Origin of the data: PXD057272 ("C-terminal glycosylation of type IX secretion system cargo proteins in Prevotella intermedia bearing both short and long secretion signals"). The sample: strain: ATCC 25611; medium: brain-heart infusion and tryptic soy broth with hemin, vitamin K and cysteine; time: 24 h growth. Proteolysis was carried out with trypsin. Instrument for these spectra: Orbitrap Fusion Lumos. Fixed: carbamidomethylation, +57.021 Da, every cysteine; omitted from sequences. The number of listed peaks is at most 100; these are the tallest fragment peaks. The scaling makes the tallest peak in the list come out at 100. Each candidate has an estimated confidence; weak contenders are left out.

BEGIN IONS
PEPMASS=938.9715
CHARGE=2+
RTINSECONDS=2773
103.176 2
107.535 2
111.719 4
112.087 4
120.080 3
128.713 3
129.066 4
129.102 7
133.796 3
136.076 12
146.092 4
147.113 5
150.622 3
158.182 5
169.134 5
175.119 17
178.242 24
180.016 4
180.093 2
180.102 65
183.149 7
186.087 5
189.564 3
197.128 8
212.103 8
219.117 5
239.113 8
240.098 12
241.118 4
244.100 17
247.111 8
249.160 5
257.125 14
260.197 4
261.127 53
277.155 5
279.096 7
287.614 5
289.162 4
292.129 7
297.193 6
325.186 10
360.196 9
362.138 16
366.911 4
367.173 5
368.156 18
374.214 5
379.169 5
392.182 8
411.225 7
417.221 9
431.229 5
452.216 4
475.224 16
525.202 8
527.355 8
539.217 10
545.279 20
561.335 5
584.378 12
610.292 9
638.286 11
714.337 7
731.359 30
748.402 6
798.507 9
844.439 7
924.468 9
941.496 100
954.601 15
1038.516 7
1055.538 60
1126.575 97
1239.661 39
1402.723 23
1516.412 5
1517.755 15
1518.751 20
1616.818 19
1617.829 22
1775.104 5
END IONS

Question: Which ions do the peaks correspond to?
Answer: 941.496 is y(7) | 1126.575 is y(9) | 1055.538 is y(8) | 261.127 is b(2) | 1239.661 is y(10) | 731.359 is y(5) | 1402.723 is y(11) | 1617.829 is y(13) M+1 | 545.279 is y(4) | 1518.751 is y(12) M+1 | 1616.818 is y(13) | 175.119 is y(1) | 475.224 is b(4) | 362.138 is internal M(+15.99)VD | 1517.755 is y(12) | 257.125 is internal QQ | 136.076 is Imm-Y | 638.286 is b(5) | 325.186 is internal NPI | 924.468 is y(7)-NH3 | 360.196 is b(3) | 417.221 is y(3) | 610.292 is a(5) | 197.128 is b(2)-CH4SO | 212.103 is internal NP | 525.202 is internal M(+15.99)VDY | 392.182 is internal DYI | 247.111 is internal M(+15.99)V | 714.337 is y(5)-NH3 | 844.439 is y(6) | 279.096 is internal DY | 1038.516 is y(8)-NH3 | 411.225 is b(4)-CH4SO | 249.160 is internal YI-CO | 219.117 is internal M(+15.99)V-CO | 277.155 is internal YI | 186.087 is internal AN | 289.162 is y(2) | 112.087 is Imm-R-NH3

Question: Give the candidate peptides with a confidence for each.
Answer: LM(+15.99)VDYIANPIWQQNR 99%

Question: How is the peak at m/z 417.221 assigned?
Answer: What appears at m/z 417.221 is y(3), namely the last 3 residues (QNR), charge 1+.

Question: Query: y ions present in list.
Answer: y1, y2, y3, y4, y5, y6, y7, y8, y9, y10, y11, y12 and y13.

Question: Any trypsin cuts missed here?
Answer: No missed cleavages.

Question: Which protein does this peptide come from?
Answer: Uncharacterized protein (CTM46_04190, A0A2D3LJL7), residues 534 to 548; the same sequence is also encoded elsewhere (other genes: 11).